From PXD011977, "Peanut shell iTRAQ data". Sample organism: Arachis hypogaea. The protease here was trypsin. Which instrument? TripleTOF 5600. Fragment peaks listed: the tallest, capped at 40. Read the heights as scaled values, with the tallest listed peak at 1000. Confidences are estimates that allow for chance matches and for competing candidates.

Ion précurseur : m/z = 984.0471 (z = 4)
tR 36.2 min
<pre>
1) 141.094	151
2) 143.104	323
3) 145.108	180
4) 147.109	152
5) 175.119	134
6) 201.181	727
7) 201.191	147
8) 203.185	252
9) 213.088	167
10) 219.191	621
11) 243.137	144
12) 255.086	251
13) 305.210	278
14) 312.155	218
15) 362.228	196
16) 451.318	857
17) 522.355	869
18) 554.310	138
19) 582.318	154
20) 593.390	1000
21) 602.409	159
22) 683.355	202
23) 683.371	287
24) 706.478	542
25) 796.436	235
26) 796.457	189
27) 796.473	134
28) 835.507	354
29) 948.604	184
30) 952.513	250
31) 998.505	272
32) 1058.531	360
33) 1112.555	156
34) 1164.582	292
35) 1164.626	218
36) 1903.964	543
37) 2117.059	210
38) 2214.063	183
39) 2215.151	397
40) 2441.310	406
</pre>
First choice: [+304.2054]-GGYTISDNSTGNK[+304.2054]PDVILIGTGSELEIAAK[+304.2054]
P(correct): 99%
Chemical formula: C151[13C]21H286N43[15N]3O57 | Calculated mass: 3932.1511 Da | Mass error: +2.1 ppm | Matched intensity: 63% | Stretches of unproven order: G2-Y3, S6-D7, S9-K13, P14-D15, I19-E24
Explained peaks: 451.318 y1; 522.355 y2; 593.390 y3; 706.478 y4; 835.507 y5; 948.604 y6; 362.228 b1; 582.318 b3; 683.371 b4; 796.457 b5; 998.505 b7; 1112.555 b8; 1903.964 b13; 952.513 b13++; 1058.531 b15++; 2215.151 b16; 1164.626 b17++; 2441.310 b18; 213.088 PD internal; 312.155 PDV internal; 305.210 tag ion